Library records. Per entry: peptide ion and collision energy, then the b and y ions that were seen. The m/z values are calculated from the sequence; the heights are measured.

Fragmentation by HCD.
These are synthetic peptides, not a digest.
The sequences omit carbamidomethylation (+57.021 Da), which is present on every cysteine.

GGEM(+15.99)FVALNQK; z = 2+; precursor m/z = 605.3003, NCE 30
115.0502, 11 <b_2>; 147.1128, 25 <y_1>; 244.0928, 33 <b_3>; 275.1714, 14 <y_2>; 389.2143, 45 <y_3>; 391.1282, 33 <b_4>; 410.2398, 3 <y_7^2>; 483.7575, 20 <y_8^2>; 502.2984, 34 <y_4>; 538.1966, 14 <b_5>;
548.2788, 13 <y_9^2>; 573.3355, 100 <y_5>; 576.7896, 9 <y_10^2>; 637.2650, 8 <b_6>; 672.4039, 57 <y_6>; 819.4723, 48 <y_7>; 821.3862, 8 <b_8>; 966.5077, 13 <y_8>

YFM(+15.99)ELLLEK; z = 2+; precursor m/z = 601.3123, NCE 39
147.1128, 85 <y_1>; 276.1554, 73 <y_2>; 311.1390, 28 <b_2>; 389.2395, 100 <y_3>; 446.2464, 1 <y_7^2>; 458.1744, 18 <b_3>; 502.3235, 68 <y_4>; 519.7806, 4 <y_8^2>; 587.2170, 9 <b_4>; 615.4076, 44 <y_5>;
700.3011, 2 <b_5>; 744.4502, 52 <y_6>; 891.4856, 32 <y_7>; 1038.5540, 6 <y_8>

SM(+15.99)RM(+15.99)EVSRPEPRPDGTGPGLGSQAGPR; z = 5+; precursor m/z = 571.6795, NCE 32
136.5895, 1 <y_2^2>; 165.1002, 1 <y_3^2>; 175.1190, 4 <y_1>; 200.6188, 1 <y_4^2>; 235.0747, 1 <b_2>; 264.6481, 3 <y_5^2>; 272.1717, 5 <y_2>; 308.1641, 3 <y_6^2>; 329.1932, 32 <y_3>; 336.6748, 1 <y_7^2>;
391.1758, 1 <b_3>; 393.2169, 1 <y_8^2>; 400.2303, 54 <y_4>; 470.2540, 1 <y_10^2>; 496.9064, 1 <b_12^3>; 505.2313, 2 <b_8^2>; 528.2889, 21 <y_5>; 553.7577, 1 <b_9^2>; 567.5996, 5 <b_14^3>; 615.3209, 14 <y_6>;
618.2790, 13 <b_10^2>; 620.2893, 2 <b_16^3>; 635.3127, 1 <y_14^2>; 639.2965, 31 <b_17^3>; 667.2538, 1 <b_5>; 672.3423, 35 <y_7>; 690.6545, 100 <b_19^3>; 697.0226, 2 <y_21^3>; 728.3492, 20 <b_20^3>; 730.0454, 2 <y_22^3>;
747.3564, 19 <b_21^3>; 773.0596, 1 <y_23^3>; 776.3671, 6 <b_22^3>; 785.4265, 1 <y_8>; 819.0533, 1 <b_23^3>; 842.4479, 3 <y_9>

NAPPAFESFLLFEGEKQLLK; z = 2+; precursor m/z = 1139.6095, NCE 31
147.1128, 2 <y_1>; 186.0873, 4 <b_2>; 260.1969, 3 <y_2>; 283.1401, 16 <b_3>; 373.2809, 3 <y_3>; 501.3395, 4 <y_4>; 598.2984, 3 <b_6>; 629.4344, 5 <y_5>; 727.3409, 2 <b_7>; 815.4985, 6 <y_7>;
889.4434, 7 <b_16^2>; 944.5411, 6 <y_8>; 998.5432, 4 <y_17^2>; 1047.0695, 100 <y_18^2>; 1082.5880, 2 <y_19^2>; 1091.6095, 11 <y_9>; 1204.6936, 7 <y_10>; 1317.7777, 4 <y_11>; 1551.8781, 5 <y_13>; 1680.9207, 5 <y_14>;
1827.9891, 2 <y_15>; 1996.0790, 3 <y_17>

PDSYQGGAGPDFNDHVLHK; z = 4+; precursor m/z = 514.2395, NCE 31
147.1128, 21 <y_1>; 213.0870, 46 <b_2>; 284.1717, 37 <y_2>; 300.1190, 41 <b_3>; 317.1952, 5 <y_5^2>; 374.7086, 1 <y_6^2>; 397.2558, 26 <y_3>; 407.8719, 44 <y_10^3>; 426.8790, 16 <y_11^3>; 431.7301, 5 <y_7^2>;
450.5581, 1 <y_12^3>; 463.1823, 47 <b_4>; 496.3242, 11 <y_4>; 505.2643, 33 <y_8^2>; 562.7778, 46 <y_9^2>; 591.2409, 10 <b_5>; 611.3042, 90 <y_10^2>; 633.3831, 19 <y_5>; 636.6151, 1 <b_18^3>; 639.8149, 100 <y_11^2>;
648.2624, 5 <b_6>; 675.3335, 22 <y_12^2>; 703.8442, 12 <y_13^2>; 705.2839, 25 <b_7>; 732.3549, 29 <y_14^2>; 748.4100, 10 <y_6>; 776.3210, 1 <b_8>; 862.4530, 18 <y_7>; 1009.5214, 14 <y_8>; 1124.5483, 10 <y_9>;
1221.6011, 6 <y_10>

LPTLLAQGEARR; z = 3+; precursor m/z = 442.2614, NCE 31
175.1190, 15 <y_1>; 201.6322, 3 <y_3^2>; 211.1441, 9 <b_2>; 312.1918, 4 <b_3>; 358.6935, 2 <y_6^2>; 394.2121, 16 <y_7^2>; 402.2572, 3 <y_3>; 450.7541, 37 <y_8^2>; 507.2962, 57 <y_9^2>; 557.8200, 100 <y_10^2>;
588.3212, 2 <y_5>; 606.3464, 61 <y_11^2>; 716.3798, 2 <y_6>; 787.4169, 4 <y_7>